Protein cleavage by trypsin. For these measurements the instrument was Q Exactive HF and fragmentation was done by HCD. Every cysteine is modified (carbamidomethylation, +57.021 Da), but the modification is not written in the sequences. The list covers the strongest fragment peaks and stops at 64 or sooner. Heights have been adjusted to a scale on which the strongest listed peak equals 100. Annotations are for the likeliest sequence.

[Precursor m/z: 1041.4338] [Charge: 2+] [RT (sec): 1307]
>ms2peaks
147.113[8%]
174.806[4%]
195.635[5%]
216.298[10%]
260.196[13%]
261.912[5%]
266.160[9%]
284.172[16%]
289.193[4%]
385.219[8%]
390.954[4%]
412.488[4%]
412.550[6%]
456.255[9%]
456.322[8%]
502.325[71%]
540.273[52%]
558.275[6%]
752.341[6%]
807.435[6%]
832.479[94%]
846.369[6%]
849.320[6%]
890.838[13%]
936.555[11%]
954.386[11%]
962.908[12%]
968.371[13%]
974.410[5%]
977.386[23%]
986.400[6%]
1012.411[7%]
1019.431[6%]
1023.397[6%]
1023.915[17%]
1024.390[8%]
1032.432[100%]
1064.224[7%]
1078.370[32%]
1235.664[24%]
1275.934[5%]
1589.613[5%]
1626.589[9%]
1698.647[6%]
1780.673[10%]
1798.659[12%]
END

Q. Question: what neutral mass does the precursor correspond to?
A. Evaluating 2 × (m/z − 1.00728) gives 2080.853 Da.

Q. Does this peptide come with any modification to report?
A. Yes. The peptide carries the following: acetylation on the N-terminus.

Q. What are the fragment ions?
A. 147.113: y1; 266.160: y2-H2O; 284.172: y2; 385.219: y3; 456.255: y4; 752.341: y12^2; 846.369: y7; 849.320: b13^2; 890.838: b14-H2O^2; 954.386: y15-NH3^2; 962.908: y15^2; 968.371: b15^2; 986.400: b7; 1032.432: precursor-H2O^2; 1626.589: b12; 1780.673: b14-H2O

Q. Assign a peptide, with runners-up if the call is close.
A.
- (ac)-DEYERHNSYTCEATHK, 85%

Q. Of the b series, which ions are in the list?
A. b7, b12, b13 and b15.

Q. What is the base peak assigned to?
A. That's precursor-H2O^2 at m/z 1032.432, in other words the whole peptide after loss of water.

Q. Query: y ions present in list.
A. y1, y2, y3, y4, y7, y12 and y15.